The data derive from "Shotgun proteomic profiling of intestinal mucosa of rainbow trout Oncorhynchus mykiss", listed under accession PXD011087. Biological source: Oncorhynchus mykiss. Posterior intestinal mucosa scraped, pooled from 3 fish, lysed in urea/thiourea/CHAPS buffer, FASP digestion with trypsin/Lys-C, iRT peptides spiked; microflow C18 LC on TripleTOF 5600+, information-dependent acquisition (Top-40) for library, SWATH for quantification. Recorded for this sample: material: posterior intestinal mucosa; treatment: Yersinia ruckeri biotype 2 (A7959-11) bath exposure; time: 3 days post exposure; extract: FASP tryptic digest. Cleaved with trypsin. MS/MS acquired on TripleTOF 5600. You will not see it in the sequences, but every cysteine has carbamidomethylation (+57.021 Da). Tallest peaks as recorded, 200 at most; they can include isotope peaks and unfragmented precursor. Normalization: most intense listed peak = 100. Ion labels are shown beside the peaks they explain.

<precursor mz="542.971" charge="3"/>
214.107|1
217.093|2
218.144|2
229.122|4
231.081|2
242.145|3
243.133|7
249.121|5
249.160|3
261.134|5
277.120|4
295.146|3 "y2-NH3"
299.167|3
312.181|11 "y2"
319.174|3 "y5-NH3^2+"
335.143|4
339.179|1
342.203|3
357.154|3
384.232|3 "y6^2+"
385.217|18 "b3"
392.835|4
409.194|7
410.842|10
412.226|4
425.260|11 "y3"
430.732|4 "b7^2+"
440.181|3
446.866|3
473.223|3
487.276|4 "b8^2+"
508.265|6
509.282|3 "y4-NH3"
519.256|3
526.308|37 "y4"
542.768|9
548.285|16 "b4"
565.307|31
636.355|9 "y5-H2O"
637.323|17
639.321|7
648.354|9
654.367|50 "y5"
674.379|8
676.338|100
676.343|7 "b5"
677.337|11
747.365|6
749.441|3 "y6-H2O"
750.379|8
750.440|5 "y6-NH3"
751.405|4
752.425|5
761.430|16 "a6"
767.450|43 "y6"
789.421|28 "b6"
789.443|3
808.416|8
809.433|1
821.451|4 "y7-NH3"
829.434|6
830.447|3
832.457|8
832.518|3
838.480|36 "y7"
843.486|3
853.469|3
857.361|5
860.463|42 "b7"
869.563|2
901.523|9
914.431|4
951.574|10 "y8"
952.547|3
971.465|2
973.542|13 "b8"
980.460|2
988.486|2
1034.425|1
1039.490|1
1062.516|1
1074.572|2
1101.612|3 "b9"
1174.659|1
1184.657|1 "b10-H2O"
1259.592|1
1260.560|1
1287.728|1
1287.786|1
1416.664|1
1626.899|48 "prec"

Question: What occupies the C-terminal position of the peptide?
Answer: Arginine [R].

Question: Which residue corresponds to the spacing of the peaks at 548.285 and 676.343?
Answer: The gap equals 128.058 and corresponds to glutamine (Q), which has a residue mass of 128.059.

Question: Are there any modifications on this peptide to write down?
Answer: Modifications to report: none.

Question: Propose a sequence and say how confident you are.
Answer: RLDYQIALQTLHR
Match probability: 0.99
Also possible: none in contention

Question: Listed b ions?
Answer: b3, b4, b5, b6, b7, b8 and b9.

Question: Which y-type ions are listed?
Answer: y2, y3, y4, y5, y6, y7 and y8.

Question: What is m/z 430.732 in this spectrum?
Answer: Identity of m/z 430.732: b7^2+ - the first 7 residues (RLDYQIA), charge 2+.

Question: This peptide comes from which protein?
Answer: ATP synthase subunit b (A0A8K9USM1), residues 307 to 319; it is shared, with other genes numbering 3.